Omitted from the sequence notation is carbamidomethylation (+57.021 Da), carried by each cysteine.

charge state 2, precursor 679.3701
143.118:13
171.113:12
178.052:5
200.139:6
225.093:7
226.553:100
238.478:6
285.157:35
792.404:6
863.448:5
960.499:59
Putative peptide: GLNLPASTLNTEK
ID confidence: probable
Theoretical neutral mass: 1356.7249 Da; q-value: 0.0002; Species: Fervidobacterium gondwanense; Measured neutral mass: 1356.726 Da; Order not shown by the fragments: G1-L2, S7-K13
Assigned peaks:
143.118:13 a2
171.113:12 b2
178.052:5 none
200.139:6 none
225.093:7 none
226.553:100 none
238.478:6 none
285.157:35 b3
792.404:6 y7
863.448:5 y8
960.499:59 y9

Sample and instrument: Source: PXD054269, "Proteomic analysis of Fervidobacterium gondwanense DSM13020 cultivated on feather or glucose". Sample source (organism): Fervidobacterium gondwanense DSM 13020. Conditions of this sample: strain: DSM 13020; genome: CP126501. Protein digestion was performed with trypsin. The experiment used Orbitrap Exploris 480 as its mass spectrometer.